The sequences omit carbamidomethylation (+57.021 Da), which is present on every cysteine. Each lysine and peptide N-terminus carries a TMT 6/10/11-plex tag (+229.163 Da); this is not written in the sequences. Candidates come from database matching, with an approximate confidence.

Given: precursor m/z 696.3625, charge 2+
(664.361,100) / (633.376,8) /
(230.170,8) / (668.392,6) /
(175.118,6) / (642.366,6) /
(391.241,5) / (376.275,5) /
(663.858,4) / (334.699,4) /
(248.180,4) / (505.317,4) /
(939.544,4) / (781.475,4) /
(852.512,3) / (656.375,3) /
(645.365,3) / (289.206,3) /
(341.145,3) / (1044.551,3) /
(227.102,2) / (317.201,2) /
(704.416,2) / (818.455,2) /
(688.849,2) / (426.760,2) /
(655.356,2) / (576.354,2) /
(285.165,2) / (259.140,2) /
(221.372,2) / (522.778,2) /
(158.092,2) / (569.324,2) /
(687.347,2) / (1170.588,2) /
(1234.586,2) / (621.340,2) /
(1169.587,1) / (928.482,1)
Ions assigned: 175.118 y1; 645.365 y6; 928.482 y9; 317.201 b1; 158.092 y1-NH3; 259.140 y2-NH3; 289.206 a1; 664.361 precursor-CH4SO++; 687.347 precursor-H2O++; 230.170 whole tag
Potential peptides:
1. SM(ox)GPEGAIQTR (90%)
Modifications: oxidation on M2
Backbone bonds with an ion: 4 of 10
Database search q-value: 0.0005
Neutral mass: 1390.710 Da
Order not fixed by the main ion series: G3-E5, G6-T10

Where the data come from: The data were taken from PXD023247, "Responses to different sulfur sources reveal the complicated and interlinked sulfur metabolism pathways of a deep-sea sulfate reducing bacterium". Species: Oceanidesulfovibrio marinus. Sample details: run type: fraction series; strain: CS1; material: cells. Enzymatic digestion was performed using trypsin. Which instrument and fragmentation? Q Exactive Plus and HCD.